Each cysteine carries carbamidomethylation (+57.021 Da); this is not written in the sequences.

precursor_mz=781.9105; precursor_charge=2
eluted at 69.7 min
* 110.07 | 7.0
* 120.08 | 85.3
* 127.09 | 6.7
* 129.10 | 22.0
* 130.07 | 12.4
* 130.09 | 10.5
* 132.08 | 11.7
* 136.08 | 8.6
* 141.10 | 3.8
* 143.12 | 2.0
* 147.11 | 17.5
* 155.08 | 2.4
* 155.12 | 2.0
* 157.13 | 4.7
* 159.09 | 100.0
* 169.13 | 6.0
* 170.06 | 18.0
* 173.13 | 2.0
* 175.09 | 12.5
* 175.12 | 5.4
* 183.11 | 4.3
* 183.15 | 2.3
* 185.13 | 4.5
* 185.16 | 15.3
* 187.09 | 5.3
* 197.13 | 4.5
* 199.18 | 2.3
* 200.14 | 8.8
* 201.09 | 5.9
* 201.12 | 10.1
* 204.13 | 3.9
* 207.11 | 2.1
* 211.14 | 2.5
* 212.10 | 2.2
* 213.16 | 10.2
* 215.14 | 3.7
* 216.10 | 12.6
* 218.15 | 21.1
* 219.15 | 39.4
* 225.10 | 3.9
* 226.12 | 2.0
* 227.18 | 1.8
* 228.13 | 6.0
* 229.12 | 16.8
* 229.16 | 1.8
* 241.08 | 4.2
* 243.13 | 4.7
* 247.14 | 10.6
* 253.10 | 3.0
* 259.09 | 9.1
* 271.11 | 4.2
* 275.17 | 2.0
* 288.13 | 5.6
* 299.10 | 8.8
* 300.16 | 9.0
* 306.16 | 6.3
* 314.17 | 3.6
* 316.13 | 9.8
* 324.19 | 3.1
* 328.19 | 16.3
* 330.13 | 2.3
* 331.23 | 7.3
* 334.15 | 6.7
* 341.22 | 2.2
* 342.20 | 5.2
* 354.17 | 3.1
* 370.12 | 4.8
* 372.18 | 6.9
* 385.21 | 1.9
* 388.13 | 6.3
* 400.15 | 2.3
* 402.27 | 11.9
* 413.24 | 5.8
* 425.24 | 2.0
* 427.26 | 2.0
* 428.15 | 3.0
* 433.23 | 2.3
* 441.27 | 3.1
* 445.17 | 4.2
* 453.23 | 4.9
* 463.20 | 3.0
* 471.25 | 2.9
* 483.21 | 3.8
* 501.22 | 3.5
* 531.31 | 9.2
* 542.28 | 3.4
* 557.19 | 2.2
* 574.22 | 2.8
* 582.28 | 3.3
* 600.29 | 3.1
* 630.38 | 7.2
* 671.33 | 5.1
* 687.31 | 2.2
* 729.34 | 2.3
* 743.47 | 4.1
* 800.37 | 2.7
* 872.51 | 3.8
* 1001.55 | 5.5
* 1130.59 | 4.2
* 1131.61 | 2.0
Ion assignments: 147.11 (y1) | 218.15 (y2) | 331.23 (y3) | 402.27 (y4) | 531.31 (y5) | 630.38 (y6) | 743.47 (y7) | 872.51 (y8) | 1001.55 (y9) | 1130.59 (y10) | 247.14 (b2) | 433.23 (b3) | 129.10 (y1-H2O) | 130.09 (y1-NH3) | 200.14 (y2-H2O) | 201.12 (y2-NH3) | 219.15 (a2) | 157.13 (int(AI-CO)) | 185.13 (int(AI)) | 185.16 (int(LV-CO)) | 201.09 (int(EA)) | 213.16 (int(LV)) | 215.14 (int(EL-CO)) | 229.12 (int(VE)) | 241.08 (int(EE-H2O)) | 243.13 (int(EL)) | 259.09 (int(EE)) | 288.13 (int(WE-CO)) | 300.16 (int(VEA)) | 306.16 (int(FW-CO)) | 314.17 (int(EAI)) | 316.13 (int(WE)) | 324.19 (int(ELV-H2O)) | 334.15 (int(FW)) | 342.20 (int(ELV)) | 354.17 (int(EEL-H2O)) | 370.12 (int(EEE-H2O)) | 372.18 (int(EEL)) | 385.21 (int(EAIA)) | 388.13 (int(EEE)) | 413.24 (int(LVEA)) | 445.17 (int(WEE)) | 463.20 (int(FWE)) | 501.22 (int(EEEL)) | 120.08 (Imm-F) | 159.09 (Imm-W)
Rank 1: VFWEEELVEAIAK
How sure: confident
Alternative assignments: none
PTMs: none | Matched intensity: 69% | Bond coverage: 11 of 12 | Residues the ladder does not order: V1-F2

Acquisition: Digestion: trypsin. Precursors were fragmented using HCD.